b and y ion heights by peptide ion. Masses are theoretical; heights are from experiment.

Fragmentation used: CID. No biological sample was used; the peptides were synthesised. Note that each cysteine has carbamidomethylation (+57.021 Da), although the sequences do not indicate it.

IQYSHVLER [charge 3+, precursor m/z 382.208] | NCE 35
175.119/72 y1
209.126/5 y3^2
242.150/132 b2
258.661/17 y4^2
304.162/34 y2
315.156/39 b5^2
327.190/87 y5^2
370.706/101 y6^2
405.213/11 b3
417.246/60 y3
421.232/6 b7^2
452.238/999 y7^2
485.753/42 b8^2
492.245/5 b4
516.267/268 y8^2
516.314/268 y4
629.304/15 b5
653.373/5 y5
728.373/2 b6
740.405/4 y6
841.457/1 b7
903.468/1 y7

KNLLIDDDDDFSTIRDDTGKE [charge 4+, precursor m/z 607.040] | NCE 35
235.160/21 b4^2
243.145/17 b2
274.131/4 y7^3
275.129/3 y5^2
276.155/17 y2
291.702/21 b5^2
311.826/5 y8^3
333.177/10 y3
349.216/25 b6^2
356.229/29 b3
374.519/16 y10^3
406.729/22 b7^2
410.693/29 y7^2
423.542/40 y11^3
434.225/32 y4
461.884/37 y12^3
464.243/50 b8^2
467.235/67 y8^2
469.313/214 b4
500.227/52 y13^3
517.759/99 y9^2
521.756/80 b9^2
538.569/82 y14^3
549.251/44 y5
561.275/543 y10^2
576.911/108 y15^3
579.270/152 b10^2
582.397/306 b5
587.960/100 b15^3
615.254/137 y16^3
626.302/36 b16^3
634.810/328 y11^2
652.804/137 b11^2
652.948/137 y17^3
664.278/42 y6
664.645/42 b17^3
690.643/81 y18^3
692.323/238 y12^2
696.320/73 b12^2
697.424/108 b6
698.327/66 b18^3
717.334/102 b19^3
728.338/171 y19^3
749.836/306 y13^2
760.033/999 b20^3
766.352/117 y20^3
803.386/39 b14^2
807.350/207 y14^2
812.451/46 b7
820.380/15 y7
864.863/165 y15^2
881.436/12 b15^2
922.377/324 y16^2
927.478/23 b8
933.464/3 y8
978.919/17 y17^2
996.463/4 b17^2
1035.461/8 y18^2
1042.505/12 b9
1075.498/9 b19^2
1092.003/2 y19^2
1121.543/1 y10
1139.545/9 b20^2
1157.532/18 b10
1268.612/1 y11
1304.600/1 b11

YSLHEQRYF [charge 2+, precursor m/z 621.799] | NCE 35
251.103/95 b2
251.126/95 b4^2
329.150/53 y2
364.187/3 b3
440.209/994 y6^2
457.728/306 b7^2
485.251/148 y3
496.751/665 y7^2
501.246/278 b4
539.259/732 b8^2
540.267/400 y8^2
613.309/999 y4
630.288/81 b5
742.352/785 y5
758.347/79 b6
879.411/440 y6
914.448/78 b7
992.495/86 y7
1077.511/68 b8
1079.527/18 y8

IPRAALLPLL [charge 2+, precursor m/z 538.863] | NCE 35
211.144/135 b2
245.186/20 y2
255.163/1 b5^2
342.239/646 y3
367.245/6 b3
368.247/11 b7^2
416.774/337 b8^2
438.282/5 b4
455.323/71 y4
473.316/557 b9^2
482.321/39 y9^2
509.319/16 b5
568.407/5 y5
622.404/89 b6
639.444/1 y6
710.481/5 y7
735.488/999 b7
832.540/41 b8
866.582/4 y8
945.624/36 b9
963.635/5 y9

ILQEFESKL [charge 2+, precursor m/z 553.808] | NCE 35
227.175/262 b2
260.197/63 y2
312.174/7 y5^2
347.229/192 y3
355.234/162 b3
376.695/2 y6^2
440.724/338 y7^2
476.271/109 y4
484.277/186 b4
488.261/999 b8^2
497.266/99 y8^2
623.340/139 y5
631.345/248 b5
752.383/349 y6
760.388/323 b6
847.420/243 b7
880.441/771 y7
975.515/481 b8
993.525/71 y8

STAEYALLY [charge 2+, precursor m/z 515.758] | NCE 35
182.081/554 y1
189.087/9 b2
260.124/9 b3
295.165/219 y2
389.167/139 b4
408.249/253 y3
479.286/240 y4
552.230/291 b5
623.267/353 b6
642.350/216 y5
736.351/288 b7
771.392/15 y6
842.429/19 y7
849.435/999 b8

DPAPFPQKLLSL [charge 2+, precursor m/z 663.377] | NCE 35
213.087/42 b2
219.134/183 y2
284.124/265 b3
332.218/59 y3
351.231/12 y6^2
381.177/33 b4
399.758/33 y7^2
441.229/41 b8^2
445.302/41 y4
473.292/97 y8^2
497.771/182 b9^2
521.818/377 y9^2
528.245/396 b5
554.313/999 b10^2
557.337/640 y10^2
573.397/106 y5
597.830/704 b11^2
605.863/168 y11^2
625.298/102 b6
701.456/20 y6
753.357/119 b7
798.508/483 y7
881.452/114 b8
945.577/56 y8
994.536/273 b9
1042.630/584 y9
1107.620/778 b10
1113.667/24 y10
1194.652/59 b11

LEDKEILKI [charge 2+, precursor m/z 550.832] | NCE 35
243.134/220 b2
260.197/222 y2
308.153/1 b5^2
308.207/1 y5^2
358.161/62 b3
364.695/2 b6^2
372.255/32 y6^2
373.281/127 y3
421.237/55 b7^2
429.768/424 y7^2
485.284/387 b8^2
486.256/158 b4
486.365/158 y4
494.290/713 y8^2
615.298/156 b5
615.408/156 y5
728.383/322 b6
743.503/108 y6
841.467/999 b7
858.529/346 y7
969.562/86 b8
987.572/58 y8

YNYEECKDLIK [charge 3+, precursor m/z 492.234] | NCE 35
147.113/12 y1
187.144/1 y3^2
260.197/8 y2
278.114/92 b2
308.705/14 y5^2
373.281/28 y3
388.720/105 y6^2
441.177/12 b3
453.242/71 y7^2
488.308/4 y4
517.763/73 y8^2
551.711/21 b8^2
570.219/6 b4
599.295/999 y9^2
608.253/4 b9^2
616.403/5 y5
664.795/11 b10^2
699.262/10 b5
776.433/4 y6
859.293/1 b6
905.476/3 y7
987.388/1 b7
1034.519/1 y8
1102.415/1 b8
1215.499/4 b9

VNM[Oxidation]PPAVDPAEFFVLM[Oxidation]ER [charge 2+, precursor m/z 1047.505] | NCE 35
304.162/2 y2
361.154/11 b3
451.197/15 y3
458.207/5 b4
555.260/1 b5
564.281/36 y4
579.287/2 y9^2
626.297/18 b6
663.349/27 y5
685.326/1 y11^2
725.365/79 b7
770.379/1 y13^2
810.418/32 y6
818.906/29 y14^2
840.392/53 b8
867.432/999 y15^2
937.445/2 b9
940.950/195 y16^2
957.486/41 y7
997.971/22 y17^2
1008.482/8 b10
1086.529/16 y8
1137.525/16 b11
1157.566/5 y9
1254.619/244 y10
1284.593/12 b12
1369.646/235 y11
1431.661/10 b13
1468.714/48 y12
1530.730/17 b14
1539.751/8 y13
1636.804/33 y14
1643.814/8 b15
1733.857/75 y15
1790.849/4 b16
1880.892/1 y16
1919.892/3 b17

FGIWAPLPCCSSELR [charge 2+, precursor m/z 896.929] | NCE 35
288.203/6 y2
318.181/7 b3
417.246/13 y3
456.189/4 y7^2
504.261/75 b4
504.278/75 y4
504.716/75 y8^2
561.258/3 y9^2
575.298/247 b5
591.310/13 y5
609.784/80 y10^2
645.302/64 y11^2
672.350/22 b6
738.342/122 y12^2
751.340/18 y6
785.434/210 b7
794.884/28 y13^2
823.395/18 y14^2
882.487/20 b8
911.371/13 y7
1008.424/419 y8
1042.518/10 b9
1121.508/17 y9
1202.549/10 b10
1218.561/999 y10
1289.581/196 b11
1289.598/196 y11
1376.613/2 b12
1475.677/10 y12
1505.655/11 b13
1588.761/1 y13
1618.739/19 b14
1645.782/5 y14

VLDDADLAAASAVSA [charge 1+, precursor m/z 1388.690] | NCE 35
505.262/2 y6
514.251/2 b5
576.299/3 y7
629.278/8 b6
647.336/8 y8
742.362/8 b7
760.420/4 y9
813.399/76 b8
875.447/5 y10
884.436/118 b9
946.484/9 y11
955.473/244 b10
1042.505/135 b11
1113.542/351 b12
1176.538/39 y13
1212.611/999 b13
1289.622/6 y14
1299.643/378 b14

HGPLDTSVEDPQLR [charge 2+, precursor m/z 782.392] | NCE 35
288.203/4 y2
292.140/1 b3
404.203/4 b8^2
405.224/23 b4
416.262/5 y3
428.730/1 y7^2
472.246/9 y8^2
513.314/999 y4
520.251/113 b5
526.238/2 b10^2
580.283/2 y10^2
621.299/18 b6
628.341/64 y5
685.352/45 y12^2
695.336/9 b13^2
708.331/13 b7
713.862/64 y13^2
757.384/76 y6
807.400/29 b8
856.452/43 y7
936.442/56 b9
943.484/75 y8
1044.532/173 y9
1051.469/806 b10
1148.522/1 b11
1159.559/55 y10
1272.643/12 y11
1276.580/4 b12
1369.696/112 y12
1389.664/20 b13
1426.717/38 y13